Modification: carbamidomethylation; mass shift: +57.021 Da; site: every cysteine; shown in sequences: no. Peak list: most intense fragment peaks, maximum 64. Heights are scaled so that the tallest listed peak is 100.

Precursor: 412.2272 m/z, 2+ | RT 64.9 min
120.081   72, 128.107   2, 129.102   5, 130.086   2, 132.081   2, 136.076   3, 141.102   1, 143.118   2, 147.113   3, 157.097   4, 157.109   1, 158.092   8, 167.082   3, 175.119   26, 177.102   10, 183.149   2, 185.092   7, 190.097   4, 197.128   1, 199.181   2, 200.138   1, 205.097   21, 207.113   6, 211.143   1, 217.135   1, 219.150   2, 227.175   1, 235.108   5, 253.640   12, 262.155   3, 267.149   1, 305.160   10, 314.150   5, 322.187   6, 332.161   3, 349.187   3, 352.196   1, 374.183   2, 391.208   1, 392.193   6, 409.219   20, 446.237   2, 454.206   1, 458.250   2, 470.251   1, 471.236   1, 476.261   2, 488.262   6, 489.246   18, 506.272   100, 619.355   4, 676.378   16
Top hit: FGIPSFR, very strong
Modifications: none; Calculated monoisotopic mass: 822.4388 Da; Intensity explained: 88%; Bond coverage: 6 of 6; Source protein: Pyridine nucleotide-disulphide oxidoreductase family protein (TDE_2167, Q73KQ0); Residues: 507-513; Organism: Treponema denticola; Precursor neutral mass: 822.440 Da
Fragment annotation:
120.081   72 "F immonium", 128.107   2 "?", 129.102   5 "?", 130.086   2 "?", 132.081   2 "?", 136.076   3 "?", 141.102   1 "?", 143.118   2 "?", 147.113   3 "?", 157.097   4 "internal PS-CO", 157.109   1 "y1-H2O", 158.092   8 "y1-NH3", 167.082   3 "internal PS-H2O", 175.119   26 "y1", 177.102   10 "a2", 183.149   2 "internal IP-CO", 185.092   7 "internal PS", 190.097   4 "?", 197.128   1 "?", 199.181   2 "?", 200.138   1 "?", 205.097   21 "b2", 207.113   6 "internal SF-CO", 211.143   1 "internal IP", 217.135   1 "?", 219.150   2 "?", 227.175   1 "?", 235.108   5 "internal SF", 253.640   12 "y4^2", 262.155   3 "?", 267.149   1 "?", 305.160   10 "y2-NH3", 314.150   5 "internal PSF-H2O", 322.187   6 "y2", 332.161   3 "internal PSF", 349.187   3 "?", 352.196   1 "?", 374.183   2 "?", 391.208   1 "y3-H2O", 392.193   6 "y3-NH3", 409.219   20 "y3", 446.237   2 "?", 454.206   1 "?", 458.250   2 "?", 470.251   1 "?", 471.236   1 "?", 476.261   2 "?", 488.262   6 "y4-H2O", 489.246   18 "y4-NH3", 506.272   100 "y4", 619.355   4 "y5", 676.378   16 "y6"

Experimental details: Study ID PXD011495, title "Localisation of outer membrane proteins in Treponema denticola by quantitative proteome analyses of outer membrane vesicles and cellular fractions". Taxonomy: Treponema denticola ATCC 35405. Experimental condition: strain: ATCC 35405. Cleaved with trypsin. For these measurements the instrument was Q Exactive.